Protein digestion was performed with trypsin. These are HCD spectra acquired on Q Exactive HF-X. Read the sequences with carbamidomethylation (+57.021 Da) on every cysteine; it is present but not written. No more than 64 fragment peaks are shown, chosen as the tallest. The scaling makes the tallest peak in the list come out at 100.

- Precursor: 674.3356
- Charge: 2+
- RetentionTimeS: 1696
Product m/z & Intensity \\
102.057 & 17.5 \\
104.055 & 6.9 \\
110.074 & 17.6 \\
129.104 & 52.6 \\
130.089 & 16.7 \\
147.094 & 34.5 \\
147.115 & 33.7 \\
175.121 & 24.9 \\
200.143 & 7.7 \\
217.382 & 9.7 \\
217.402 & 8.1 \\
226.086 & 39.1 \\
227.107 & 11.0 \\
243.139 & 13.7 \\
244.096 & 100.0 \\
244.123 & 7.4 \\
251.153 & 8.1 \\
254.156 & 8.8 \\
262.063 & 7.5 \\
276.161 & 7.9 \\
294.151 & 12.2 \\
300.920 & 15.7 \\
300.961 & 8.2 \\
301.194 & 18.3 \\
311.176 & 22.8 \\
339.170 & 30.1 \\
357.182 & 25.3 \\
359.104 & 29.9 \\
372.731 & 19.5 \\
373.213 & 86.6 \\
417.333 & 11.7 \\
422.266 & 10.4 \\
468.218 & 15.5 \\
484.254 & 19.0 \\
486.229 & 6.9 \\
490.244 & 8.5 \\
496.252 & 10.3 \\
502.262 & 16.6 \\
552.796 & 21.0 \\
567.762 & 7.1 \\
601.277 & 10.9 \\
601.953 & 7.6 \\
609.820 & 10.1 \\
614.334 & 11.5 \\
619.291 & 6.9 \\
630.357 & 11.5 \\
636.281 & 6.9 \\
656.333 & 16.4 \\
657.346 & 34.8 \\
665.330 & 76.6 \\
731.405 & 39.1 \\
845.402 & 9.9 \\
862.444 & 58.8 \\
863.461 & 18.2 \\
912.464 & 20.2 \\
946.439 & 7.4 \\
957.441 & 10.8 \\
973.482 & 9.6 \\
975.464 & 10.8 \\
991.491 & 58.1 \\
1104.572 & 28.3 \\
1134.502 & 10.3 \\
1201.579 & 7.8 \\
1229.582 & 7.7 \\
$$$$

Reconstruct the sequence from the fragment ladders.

Precursor m/z = 674.3356, charge = 2+, neutral mass = 1346.657 Da.

Reading the y ions from the C-terminus, with water plus a proton (19.018) as the start:
y1 147.115: +128.097 = K
y2 276.161: +129.046 = E
y3 373.213: +97.052 = P
y4 502.262: +129.049 = E
y5 630.357: +128.095 = K
y6 731.405: +101.048 = T
y7 862.444: +131.039 = M
y8 991.491: +129.047 = E
y9 1104.572: +113.081 = L/I
Gap between the last y ion and the whole peptide (MH+): 243.09 = a gap, perhaps D + Q, or E + N, or G + W

b fragments, read from the N-terminus, starting with one proton (1.007):
b2 244.096: +243.089 = a gap, perhaps D + Q, or E + N, or G + W
b3 357.182: +113.086 = L/I
b4 486.229: +129.047 = E
b 975.464: +489.235 = an unread stretch
The last b ion falls 354.19 short of MH+ minus water, which corresponds to an unread stretch

That gives [243.089]LEMTKEPEK; these steps do not settle the rest. Read L as L or I.

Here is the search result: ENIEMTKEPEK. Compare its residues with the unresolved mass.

EN accounts for the 243.089 gap (calc. 243.086).
Peptide mass: 1346.639 Da (calculated).

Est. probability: 0.99
Marked peaks:
147.115 → y1
276.161 → y2
373.213 → y3
502.262 → y4
630.357 → y5
731.405 → y6
862.444 → y7
991.491 → y8
496.252 → y8(2+)
1104.572 → y9
552.796 → y9(2+)
609.820 → y10(2+)
244.096 → b2
357.182 → b3
486.229 → b4
975.464 → b8
601.277 → b10(2+)
129.104 → y1-H2O
130.089 → y1-NH3
484.254 → y4-H2O
973.482 → y8-H2O
1201.579 → y10-NH3
226.086 → b2-H2O
339.170 → b3-H2O
468.218 → b4-H2O
957.441 → b8-H2O
102.057 → a1
665.330 → p-H2O(2+)
227.107 → internal EP
243.139 → internal IE
104.055 → Imm-M